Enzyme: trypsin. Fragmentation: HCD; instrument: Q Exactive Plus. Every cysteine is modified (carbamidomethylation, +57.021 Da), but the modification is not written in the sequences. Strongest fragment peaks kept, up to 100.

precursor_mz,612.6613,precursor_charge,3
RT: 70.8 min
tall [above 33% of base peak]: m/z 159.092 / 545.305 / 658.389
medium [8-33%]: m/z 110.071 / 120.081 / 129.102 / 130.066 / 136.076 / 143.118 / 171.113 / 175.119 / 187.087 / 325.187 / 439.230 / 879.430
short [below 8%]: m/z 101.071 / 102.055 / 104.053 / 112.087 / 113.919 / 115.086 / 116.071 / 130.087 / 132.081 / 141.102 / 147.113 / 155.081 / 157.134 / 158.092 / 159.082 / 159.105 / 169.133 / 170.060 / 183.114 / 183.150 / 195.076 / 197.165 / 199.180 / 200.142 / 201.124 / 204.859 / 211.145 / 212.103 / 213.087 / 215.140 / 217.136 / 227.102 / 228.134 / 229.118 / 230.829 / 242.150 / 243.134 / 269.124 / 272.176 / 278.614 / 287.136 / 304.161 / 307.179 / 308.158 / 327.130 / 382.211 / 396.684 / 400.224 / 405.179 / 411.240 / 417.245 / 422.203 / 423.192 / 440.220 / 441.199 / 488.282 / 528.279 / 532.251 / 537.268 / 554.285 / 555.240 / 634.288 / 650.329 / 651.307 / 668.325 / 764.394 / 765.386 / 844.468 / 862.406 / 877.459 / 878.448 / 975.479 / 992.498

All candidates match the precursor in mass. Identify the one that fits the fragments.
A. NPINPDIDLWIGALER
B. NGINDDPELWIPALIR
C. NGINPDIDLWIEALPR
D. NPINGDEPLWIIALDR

Choose A, NPINPDIDLWIGALER. Matched fragment ions of the b and y series: 13 for A, 1 for B, 2 for C and 4 for D.

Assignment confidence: very high
Fragment ions: 175.119 y1 | 304.161 y2 | 417.245 y3 | 488.282 y4 | 545.305 y5 | 658.389 y6 | 844.468 y7 | 212.103 b2 | 325.187 b3 | 439.230 b4 | 651.307 b6 | 764.394 b7 | 992.498 b9 | 158.092 y1-NH3 | 287.136 y2-NH3 | 528.279 y5-NH3 | 195.076 b2-NH3 | 307.179 b3-H2O | 308.158 b3-NH3 | 422.203 b4-NH3 | 634.288 b6-NH3 | 975.479 b9-NH3 | 143.118 internal-IG-CO | 171.113 internal-IG | 183.150 internal-PI-CO | 201.124 internal-DI-CO | 211.145 internal-PI | 213.087 internal-PD | 215.140 internal-LE-CO | 228.134 internal-IN | 229.118 internal-DI | 242.150 internal-IGA | 243.134 internal-LE | 327.130 internal-NPD | 441.199 internal-PDID | 537.268 internal-PINPD | 554.285 internal-PDIDL | 102.055 immonium E | 112.087 immonium R-NH3 | 159.092 immonium W